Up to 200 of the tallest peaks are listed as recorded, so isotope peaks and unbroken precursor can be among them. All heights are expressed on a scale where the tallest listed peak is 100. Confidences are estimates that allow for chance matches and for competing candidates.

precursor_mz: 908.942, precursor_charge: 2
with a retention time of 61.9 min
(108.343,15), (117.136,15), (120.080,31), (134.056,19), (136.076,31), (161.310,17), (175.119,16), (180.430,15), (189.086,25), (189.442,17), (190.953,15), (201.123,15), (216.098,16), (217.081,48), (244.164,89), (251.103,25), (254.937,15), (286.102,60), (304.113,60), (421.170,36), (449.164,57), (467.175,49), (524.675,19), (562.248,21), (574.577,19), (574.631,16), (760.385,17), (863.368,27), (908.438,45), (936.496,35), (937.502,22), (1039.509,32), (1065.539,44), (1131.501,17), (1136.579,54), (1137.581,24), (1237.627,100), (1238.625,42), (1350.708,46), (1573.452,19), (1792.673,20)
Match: SESYITAEIESSYLPK, probability 0.99
PTMs: none
Elemental formula: C81H125N17O30
Monoisotopic mass: 1815.8778 Da
Intensity explained: 66%
Bond coverage: 8 of 15
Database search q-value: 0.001
Source protein: Deleted in malignant brain tumors 1 protein-like (LOC116301324, A0A6P8IHA4)
Residues the ladder does not order: S1-E2, I9-L14, P15-K16
Peak labels: 1237.63 y11, 244.16 y2, 286.10 b3-H2O, 304.11 b3, 449.16 b4-H2O, 1136.58 y10, 467.18 b4, 217.08 b2, 1350.71 y12, 1065.54 y9, 1238.63 y11+i, 936.50 y8, 136.08 immonium Y, 863.37 b8-H2O, 251.10 int(SY), 189.09 a2, 1137.58 y10+i, 937.50 y8+i, 562.25 b5-H2O

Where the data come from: Sample source (organism): Actinia fragacea. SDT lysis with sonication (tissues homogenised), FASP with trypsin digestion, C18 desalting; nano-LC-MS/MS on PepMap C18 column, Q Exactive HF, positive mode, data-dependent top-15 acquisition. Experimental condition: extract: SDT buffer protein extract, trypsin digest. Proteins were proteolysed with trypsin. The measurements were made on Q Exactive HF.